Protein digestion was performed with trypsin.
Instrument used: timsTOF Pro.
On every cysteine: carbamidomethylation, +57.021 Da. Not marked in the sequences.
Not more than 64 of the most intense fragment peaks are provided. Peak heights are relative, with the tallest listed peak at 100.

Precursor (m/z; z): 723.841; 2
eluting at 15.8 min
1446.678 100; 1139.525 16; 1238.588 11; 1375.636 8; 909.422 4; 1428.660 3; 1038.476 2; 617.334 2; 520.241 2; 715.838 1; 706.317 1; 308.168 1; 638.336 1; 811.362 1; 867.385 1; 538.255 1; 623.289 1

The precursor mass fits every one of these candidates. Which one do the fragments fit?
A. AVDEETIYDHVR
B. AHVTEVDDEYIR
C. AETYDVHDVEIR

Candidate B, AHVTEVDDEYIR. Matching the b and y ions to the spectrum gives 1 for A, 8 for B and 1 for C.

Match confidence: very high
Fragment matches: precursor (1446.678) | y9 (1139.525) | y10 (1238.588) | y11 (1375.636) | y7 (909.422) | y8 (1038.476) | b5-H2O (520.241) | b3 (308.168) | b8 (867.385) | b5 (538.255)